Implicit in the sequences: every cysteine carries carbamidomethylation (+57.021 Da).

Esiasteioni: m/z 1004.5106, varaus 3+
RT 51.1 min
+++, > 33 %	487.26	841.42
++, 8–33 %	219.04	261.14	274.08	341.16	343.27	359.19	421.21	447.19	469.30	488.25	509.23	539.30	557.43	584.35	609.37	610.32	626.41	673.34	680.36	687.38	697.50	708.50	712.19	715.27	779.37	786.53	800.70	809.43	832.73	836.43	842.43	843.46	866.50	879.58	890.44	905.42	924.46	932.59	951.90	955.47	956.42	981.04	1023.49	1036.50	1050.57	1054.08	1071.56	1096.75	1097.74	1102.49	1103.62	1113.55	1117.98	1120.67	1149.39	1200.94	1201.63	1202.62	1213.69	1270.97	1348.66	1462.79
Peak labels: 487.26 [y_5], 673.34 [y_7 +GE], 841.42 [y_9 +PA], 421.21 [y_9^2], 955.47 [y_10 +N], 1102.49 [y_11 +F], 1201.63 [y_12 +V], 1348.66 [y_13 +M(ox)], 1036.50 [y_20^2], 1149.39 [y_22^2 +PQ], 274.08 [b_3 +TDG], 557.43 [b_6 +IGL], 715.27 [b_8 +SA], 712.19 [b_15^2], 832.73 [b_17^2 +QL], 469.30 [y_5-18], 786.53 [y_15-18^2], 539.30 [b_6-18], 626.41 [b_7-18], 359.19 [a_4], 687.38 [a_8], 488.25 [y_5 iso1], 842.43 [y_9 iso1], 956.42 [y_10 iso1], 1202.62 [y_12 iso1]
Call: TDGIGLSAPQVGLNVQLM(ox)VFNPAGEPGEGK [fairly confident, 90%]
Molecular formula: C131H211N35O44S
Monoisotopic mass: 3010.5070 Da
Precursor error: +1.0 ppm
Explained intensity: 55%
Backbone bonds with an ion: 12 of 29
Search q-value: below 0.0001

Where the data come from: Sample species: Arabidopsis thaliana. The study asks how CLE45 peptide signalling through the receptor kinase BAM3 regulates its downstream effector MAKR5 in Arabidopsis vascular development. MAKR5-GFP was immunoprecipitated from wild-type or bam3-2 backgrounds after mock or CLE45 treatment in three experiments (roots, seedlings, VISUAL-assay cotyledons). Interactors and MAKR5 phosphorylation were analysed by LC-MS/MS. Conditions of this sample: treatment: CLE45 peptide; material: roots; dose: 20 nM; time: 3 h treatment; extract: anti-GFP immunoprecipitate, gel lane 15-250 kDa. Peptides were produced with trypsin as the protease. Which instrument? Orbitrap Fusion. Fragments were measured at unit resolution, so match them within 0.5 m/z.